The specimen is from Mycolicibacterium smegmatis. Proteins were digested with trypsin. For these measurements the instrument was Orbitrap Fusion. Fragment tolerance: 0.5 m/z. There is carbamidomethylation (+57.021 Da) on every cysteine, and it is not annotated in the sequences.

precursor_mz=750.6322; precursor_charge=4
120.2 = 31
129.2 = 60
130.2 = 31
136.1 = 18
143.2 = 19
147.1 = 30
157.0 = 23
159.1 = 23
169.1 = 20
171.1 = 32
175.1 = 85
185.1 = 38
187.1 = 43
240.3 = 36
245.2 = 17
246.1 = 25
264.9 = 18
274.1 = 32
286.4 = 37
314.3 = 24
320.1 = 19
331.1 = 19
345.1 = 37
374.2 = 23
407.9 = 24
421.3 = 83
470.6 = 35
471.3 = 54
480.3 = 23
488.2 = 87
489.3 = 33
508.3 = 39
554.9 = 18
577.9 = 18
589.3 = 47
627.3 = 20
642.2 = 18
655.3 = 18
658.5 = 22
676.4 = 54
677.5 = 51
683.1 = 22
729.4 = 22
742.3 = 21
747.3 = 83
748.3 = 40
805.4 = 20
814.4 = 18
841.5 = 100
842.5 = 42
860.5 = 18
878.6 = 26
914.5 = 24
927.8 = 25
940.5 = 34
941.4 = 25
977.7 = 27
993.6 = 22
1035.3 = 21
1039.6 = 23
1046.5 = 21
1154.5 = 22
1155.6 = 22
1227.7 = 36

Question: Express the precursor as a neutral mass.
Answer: Computed: 2998.500 Da. Method: (m/z − 1.00728) × 4.

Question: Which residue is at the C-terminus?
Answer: Arginine (R).

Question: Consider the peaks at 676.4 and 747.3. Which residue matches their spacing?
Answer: Peak-to-peak difference 70.9; matches alanine (A), residue mass 71.0.

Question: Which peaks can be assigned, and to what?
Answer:
- y1+, 175.1
- y4+, 488.2
- y5+, 589.3
- y6+, 676.4
- y7+, 747.3
- y8+, 860.5
- y10+, 1046.5
- b4+, 508.3
- b5+, 655.3
- b7+, 841.5
- b7++, 421.3
- b8+, 940.5
- b9+, 1039.6
- b10+, 1154.5
- b10++, 577.9
- b14++, 814.4
- b15++, 878.6
- b17++, 977.7
- b18++, 1035.3
- y1-H2O+, 157.0
- y7-H2O+, 729.4
- y12-NH3+, 1227.7
- b14-H2O++, 805.4
- a1+, 129.2
- a4+, 480.3
- y3-NH3+ or y7++, 374.2
- y9-NH3+ or y17-H2O++, 914.5
- immonium F, 120.2
- y4+ 13C, 489.3
- y7+ 13C, 748.3
- b7+ 13C, 842.5
- b8+ 13C, 941.4

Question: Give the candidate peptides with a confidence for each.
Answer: RHTIFGEVVDEESQKVVDAIASTPTDR
P(correct): 0.99